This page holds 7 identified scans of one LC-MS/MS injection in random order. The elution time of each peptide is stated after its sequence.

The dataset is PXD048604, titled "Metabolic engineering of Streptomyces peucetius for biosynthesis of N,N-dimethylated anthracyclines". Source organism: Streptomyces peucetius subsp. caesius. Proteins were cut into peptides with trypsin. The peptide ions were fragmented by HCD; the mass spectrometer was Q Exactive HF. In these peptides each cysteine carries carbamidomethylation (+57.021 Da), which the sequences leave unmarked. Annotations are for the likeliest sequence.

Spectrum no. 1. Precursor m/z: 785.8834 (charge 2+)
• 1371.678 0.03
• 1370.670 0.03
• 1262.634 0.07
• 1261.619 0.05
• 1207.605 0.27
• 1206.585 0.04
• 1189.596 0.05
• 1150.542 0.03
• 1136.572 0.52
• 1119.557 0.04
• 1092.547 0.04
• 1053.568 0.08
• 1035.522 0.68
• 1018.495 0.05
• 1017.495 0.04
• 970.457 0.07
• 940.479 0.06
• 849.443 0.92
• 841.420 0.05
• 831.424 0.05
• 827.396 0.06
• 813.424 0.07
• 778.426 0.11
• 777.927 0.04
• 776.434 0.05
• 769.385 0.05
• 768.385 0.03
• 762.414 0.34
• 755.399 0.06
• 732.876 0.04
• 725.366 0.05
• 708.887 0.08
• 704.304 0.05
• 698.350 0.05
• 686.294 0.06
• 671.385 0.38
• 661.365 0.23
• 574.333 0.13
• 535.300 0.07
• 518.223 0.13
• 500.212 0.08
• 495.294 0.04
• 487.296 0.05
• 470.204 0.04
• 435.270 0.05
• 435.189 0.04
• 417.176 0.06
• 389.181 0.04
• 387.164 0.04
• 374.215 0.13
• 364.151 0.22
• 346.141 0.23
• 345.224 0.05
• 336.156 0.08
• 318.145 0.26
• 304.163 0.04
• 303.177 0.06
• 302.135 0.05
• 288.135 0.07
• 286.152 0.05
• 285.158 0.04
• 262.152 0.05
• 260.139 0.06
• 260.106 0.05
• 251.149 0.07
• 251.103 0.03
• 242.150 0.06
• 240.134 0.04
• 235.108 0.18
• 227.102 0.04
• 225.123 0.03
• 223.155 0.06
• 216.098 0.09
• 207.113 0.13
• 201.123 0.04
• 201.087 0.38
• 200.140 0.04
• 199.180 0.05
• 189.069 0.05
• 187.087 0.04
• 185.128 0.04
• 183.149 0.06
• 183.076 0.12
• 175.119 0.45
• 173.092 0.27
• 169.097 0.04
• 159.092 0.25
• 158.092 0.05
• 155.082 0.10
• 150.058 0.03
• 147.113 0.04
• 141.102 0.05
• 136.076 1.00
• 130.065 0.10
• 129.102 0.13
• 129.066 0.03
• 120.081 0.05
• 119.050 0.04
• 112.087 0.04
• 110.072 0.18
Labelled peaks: [(175.119, "y1 +R"), (303.177, "y2 +Q"), (374.215, "y3 +A"), (487.296, "y4 +L"), (574.333, "y5 +S"), (661.365, "y6 +S"), (762.414, "y7 +T"), (849.443, "y8 +S"), (1035.522, "y9 +W"), (1136.572, "y10 +T"), (1207.605, "y11 +A"), (1370.670, "y12 +Y"), (201.087, "b2 +EA"), (364.151, "b3 +Y"), (435.189, "b4 +A"), (158.092, "y1-NH3"), (286.152, "y2-NH3"), (831.424, "y8-H2O"), (1018.495, "y9-NH3"), (1189.596, "y11-H2O"), (183.076, "b2-H2O"), (346.141, "b3-H2O"), (417.176, "b4-H2O"), (518.223, "b5-H2O"), (704.304, "b6-H2O"), (173.092, "a2"), (336.156, "a3"), (185.128, "int(LA)"), (201.123, "int(SL)"), (207.113, "int(AY-CO)"), (235.108, "int(AY)"), (260.139, "int(TW-CO)"), (288.135, "int(TW)"), (112.087, "Imm-R-NH3"), (136.076, "Imm-Y"), (159.092, "Imm-W"), (1371.678, "y12 isotope")]
Possible peptides:
#1 EAYATWSTSSLAQR [almost certain, 99%]
Retention time: 40.1 min

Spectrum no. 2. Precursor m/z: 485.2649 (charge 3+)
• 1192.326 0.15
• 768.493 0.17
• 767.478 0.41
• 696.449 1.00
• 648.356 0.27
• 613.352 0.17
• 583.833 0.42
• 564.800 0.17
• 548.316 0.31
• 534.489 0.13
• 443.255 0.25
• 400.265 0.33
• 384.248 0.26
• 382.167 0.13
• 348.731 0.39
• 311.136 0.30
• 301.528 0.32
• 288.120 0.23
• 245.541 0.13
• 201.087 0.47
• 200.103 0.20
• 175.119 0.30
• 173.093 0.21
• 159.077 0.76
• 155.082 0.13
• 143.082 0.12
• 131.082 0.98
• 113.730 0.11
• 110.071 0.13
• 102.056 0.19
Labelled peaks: [(175.119, "y1 +R"), (400.265, "y3 +PK"), (696.449, "y6 +PAK"), (348.731, "y6++"), (767.478, "y7 +A"), (384.248, "y7++"), (548.316, "y11++"), (583.833, "y12++ +A"), (648.356, "y13++ +E"), (159.077, "b2 +SA"), (288.120, "b3 +E"), (131.082, "a2"), (143.082, "int(AA)"), (173.093, "int(AE-CO)"), (200.103, "int(AGA)"), (201.087, "int(AE)"), (102.056, "Imm-E")]
Possible peptides:
#1 SAEAGAAEAPAKPKR [almost certain, 99%]
Retention time: 15.7 min

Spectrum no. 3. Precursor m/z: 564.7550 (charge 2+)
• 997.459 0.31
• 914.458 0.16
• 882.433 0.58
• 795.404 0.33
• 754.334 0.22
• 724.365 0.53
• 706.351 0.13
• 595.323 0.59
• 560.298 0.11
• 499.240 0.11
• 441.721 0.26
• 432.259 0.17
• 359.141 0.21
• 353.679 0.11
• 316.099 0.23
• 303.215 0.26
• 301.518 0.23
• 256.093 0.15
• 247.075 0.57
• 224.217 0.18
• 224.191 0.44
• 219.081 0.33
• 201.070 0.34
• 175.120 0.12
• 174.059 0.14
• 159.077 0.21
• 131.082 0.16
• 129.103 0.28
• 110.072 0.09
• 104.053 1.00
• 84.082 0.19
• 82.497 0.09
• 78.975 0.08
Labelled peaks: [(303.215, "y2 +RK"), (432.259, "y3 +E"), (595.323, "y4 +Y"), (724.365, "y5 +E"), (795.404, "y6 +A"), (882.433, "y7 +S"), (441.721, "y7++"), (997.459, "y8 +D"), (499.240, "y8++"), (247.075, "b2 +MD"), (129.103, "y1-H2O"), (706.351, "y5-H2O"), (353.679, "y5-H2O++"), (316.099, "b3-H2O"), (219.081, "a2"), (131.082, "int(SA-CO)"), (159.077, "int(SA)"), (84.082, "Imm-K-NH3"), (104.053, "Imm-M")]
Possible peptides:
#1 MDSAEYERK [almost certain, 99%]
Retention time: 17.5 min

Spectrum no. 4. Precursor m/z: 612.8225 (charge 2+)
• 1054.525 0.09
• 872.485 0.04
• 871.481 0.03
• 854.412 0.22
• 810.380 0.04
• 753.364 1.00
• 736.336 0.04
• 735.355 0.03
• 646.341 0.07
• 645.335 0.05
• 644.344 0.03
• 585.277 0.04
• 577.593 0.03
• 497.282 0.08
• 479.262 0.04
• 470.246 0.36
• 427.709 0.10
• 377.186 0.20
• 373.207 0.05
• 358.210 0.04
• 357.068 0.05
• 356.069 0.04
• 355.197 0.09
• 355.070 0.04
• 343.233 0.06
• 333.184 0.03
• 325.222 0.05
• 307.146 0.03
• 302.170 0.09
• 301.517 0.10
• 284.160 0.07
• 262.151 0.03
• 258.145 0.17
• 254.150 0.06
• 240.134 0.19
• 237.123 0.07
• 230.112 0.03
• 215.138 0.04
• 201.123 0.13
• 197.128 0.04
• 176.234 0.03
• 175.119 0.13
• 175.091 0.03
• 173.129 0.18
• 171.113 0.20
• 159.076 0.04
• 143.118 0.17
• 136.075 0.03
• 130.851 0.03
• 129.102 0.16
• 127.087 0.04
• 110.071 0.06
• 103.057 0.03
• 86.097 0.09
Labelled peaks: [(175.119, "y1 +R"), (262.151, "y2 +S"), (470.246, "y4 +HA"), (585.277, "y5 +D"), (753.364, "y7 +PA"), (377.186, "y7++"), (854.412, "y8 +T"), (427.709, "y8++"), (1054.525, "y10 +SL"), (171.113, "b2 +VA"), (258.145, "b3 +S"), (735.355, "y7-H2O"), (736.336, "y7-NH3"), (240.134, "b3-H2O"), (143.118, "a2"), (159.076, "int(AS)"), (173.129, "int(SL-CO)"), (197.128, "int(LT-H2O)"), (201.123, "int(SL)"), (215.138, "int(LT)"), (284.160, "int(SLT-H2O)"), (302.170, "int(SLT)"), (373.207, "int(ASLT)"), (86.097, "Imm-L/I"), (110.071, "Imm-H")]
Possible peptides:
#1 VASLTPADHASR [almost certain, 99%]
Retention time: 21.1 min

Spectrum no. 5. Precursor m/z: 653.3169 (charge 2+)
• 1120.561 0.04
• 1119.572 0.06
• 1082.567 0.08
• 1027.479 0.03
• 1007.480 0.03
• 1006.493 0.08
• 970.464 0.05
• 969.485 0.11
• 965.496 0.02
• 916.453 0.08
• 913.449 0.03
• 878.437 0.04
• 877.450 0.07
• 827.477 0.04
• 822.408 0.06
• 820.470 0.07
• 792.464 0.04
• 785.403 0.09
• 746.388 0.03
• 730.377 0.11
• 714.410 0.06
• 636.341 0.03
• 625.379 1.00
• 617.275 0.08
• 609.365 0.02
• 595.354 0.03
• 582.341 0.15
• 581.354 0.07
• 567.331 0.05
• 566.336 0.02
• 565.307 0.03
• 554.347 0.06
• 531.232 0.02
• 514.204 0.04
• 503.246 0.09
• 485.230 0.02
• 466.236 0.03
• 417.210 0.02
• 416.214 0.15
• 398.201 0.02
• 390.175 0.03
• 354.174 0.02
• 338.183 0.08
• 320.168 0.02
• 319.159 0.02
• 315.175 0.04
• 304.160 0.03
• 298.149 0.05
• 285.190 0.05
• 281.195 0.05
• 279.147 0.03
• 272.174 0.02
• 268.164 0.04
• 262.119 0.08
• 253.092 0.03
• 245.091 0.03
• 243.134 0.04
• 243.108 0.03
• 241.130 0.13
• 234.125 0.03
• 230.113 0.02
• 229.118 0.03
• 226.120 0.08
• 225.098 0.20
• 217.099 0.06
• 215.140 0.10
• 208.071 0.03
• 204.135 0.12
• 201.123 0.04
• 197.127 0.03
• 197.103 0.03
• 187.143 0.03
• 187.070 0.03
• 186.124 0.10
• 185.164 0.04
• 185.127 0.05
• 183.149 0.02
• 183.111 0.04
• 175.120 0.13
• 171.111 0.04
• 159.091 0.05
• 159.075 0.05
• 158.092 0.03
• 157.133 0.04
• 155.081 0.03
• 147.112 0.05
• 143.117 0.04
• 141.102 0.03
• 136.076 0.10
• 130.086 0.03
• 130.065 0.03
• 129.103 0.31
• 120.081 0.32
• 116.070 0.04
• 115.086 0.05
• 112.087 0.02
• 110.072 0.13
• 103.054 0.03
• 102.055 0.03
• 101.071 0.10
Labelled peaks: [(147.112, "y1 +K"), (204.135, "y2 +G"), (319.159, "y3 +D"), (416.214, "y4 +P"), (503.246, "y5 +S"), (730.377, "y7 +LN"), (916.453, "y8 +W"), (262.119, "b2 +FN"), (390.175, "b3 +Q"), (129.103, "y1-H2O"), (130.086, "y1-NH3"), (186.124, "y2-H2O"), (398.201, "y4-H2O"), (485.230, "y5-H2O"), (1027.479, "y9-NH3"), (245.091, "b2-NH3"), (234.125, "a2"), (101.071, "Imm-Q"), (120.081, "Imm-F"), (159.091, "Imm-W")]
Possible peptides:
#1 FNQWLNSPDGK [almost certain, 99%]
Probable co-eluting peptide: SHLFGAVEGYAR (2+, m/z 653.83): y1 175.120, b2 225.098, b3 338.183, y8 822.408, y9 969.485, y10 1082.567
Retention time: 37.9 min

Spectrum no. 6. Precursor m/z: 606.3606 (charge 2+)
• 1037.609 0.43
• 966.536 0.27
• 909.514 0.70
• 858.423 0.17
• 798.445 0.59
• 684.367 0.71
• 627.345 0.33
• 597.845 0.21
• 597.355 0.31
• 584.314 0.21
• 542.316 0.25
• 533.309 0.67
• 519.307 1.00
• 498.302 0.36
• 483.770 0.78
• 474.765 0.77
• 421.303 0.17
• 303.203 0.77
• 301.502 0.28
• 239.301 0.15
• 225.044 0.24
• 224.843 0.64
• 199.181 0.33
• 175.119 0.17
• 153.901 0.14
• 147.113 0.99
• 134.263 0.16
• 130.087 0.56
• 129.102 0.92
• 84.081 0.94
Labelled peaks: [(147.113, "y1 +K"), (303.203, "y3 +GV"), (498.302, "b4"), (627.345, "b5 +E"), (684.367, "b6 +G"), (909.514, "b8 +PK"), (966.536, "b9 +G"), (483.770, "b9++"), (533.309, "b10++ +V"), (129.102, "y1-H2O"), (130.087, "y1-NH3"), (474.765, "b9-H2O++"), (199.181, "a2"), (597.355, "p-H2O++"), (597.845, "p-NH3++"), (84.081, "Imm-K-NH3")]
Possible peptides:
#1 IIRDEGPKGVK [almost certain, 99%]
Retention time: 18.1 min

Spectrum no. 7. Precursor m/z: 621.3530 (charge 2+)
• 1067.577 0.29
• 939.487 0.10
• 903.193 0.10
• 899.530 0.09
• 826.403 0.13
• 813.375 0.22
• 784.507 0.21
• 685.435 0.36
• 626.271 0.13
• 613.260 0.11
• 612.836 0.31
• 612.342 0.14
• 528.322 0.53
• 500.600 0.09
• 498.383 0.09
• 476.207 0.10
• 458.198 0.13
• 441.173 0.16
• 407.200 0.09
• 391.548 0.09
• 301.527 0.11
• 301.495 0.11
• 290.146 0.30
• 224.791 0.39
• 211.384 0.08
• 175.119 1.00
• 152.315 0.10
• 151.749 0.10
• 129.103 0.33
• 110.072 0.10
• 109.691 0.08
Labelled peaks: [(175.119, "y1 +R"), (685.435, "y6"), (784.507, "y7 +V"), (899.530, "y8 +D"), (528.322, "y9++ +R"), (458.198, "b4"), (826.403, "b8"), (939.487, "b9 +I"), (1067.577, "b10 +K"), (441.173, "b4-NH3"), (612.342, "p-H2O++"), (612.836, "p-NH3++")]
Possible peptides:
#1 ADRDVPTAIKR [almost certain, 99%]
Retention time: 20.3 min